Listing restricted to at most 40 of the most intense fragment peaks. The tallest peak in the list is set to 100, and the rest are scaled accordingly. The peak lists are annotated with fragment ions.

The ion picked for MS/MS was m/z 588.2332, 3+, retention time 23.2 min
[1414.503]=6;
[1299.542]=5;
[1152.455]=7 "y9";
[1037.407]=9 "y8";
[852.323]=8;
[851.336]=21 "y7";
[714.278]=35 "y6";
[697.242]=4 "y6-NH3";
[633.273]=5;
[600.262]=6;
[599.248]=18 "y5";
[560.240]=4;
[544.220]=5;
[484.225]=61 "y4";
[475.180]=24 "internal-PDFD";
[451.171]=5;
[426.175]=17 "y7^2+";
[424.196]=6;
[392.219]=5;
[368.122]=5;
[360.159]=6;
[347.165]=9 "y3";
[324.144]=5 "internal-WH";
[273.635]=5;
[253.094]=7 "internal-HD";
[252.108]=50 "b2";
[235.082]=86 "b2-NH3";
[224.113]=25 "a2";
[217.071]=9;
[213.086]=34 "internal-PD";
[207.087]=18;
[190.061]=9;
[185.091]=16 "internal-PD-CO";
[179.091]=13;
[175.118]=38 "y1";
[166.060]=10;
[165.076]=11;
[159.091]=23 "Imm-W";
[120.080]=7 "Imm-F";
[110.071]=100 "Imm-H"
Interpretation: NHPDFDWHDDHGDR (good, 90%)
PTMs: none
Precursor error: -5.8 ppm
Neutral mass: 1761.678 Da
Order taken from the database: N1-H2, P3-F5, G12-D13

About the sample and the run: Species sampled: Haloferax volcanii. Proteins were cut into peptides with trypsin. Measured on LTQ Orbitrap Velos (HCD).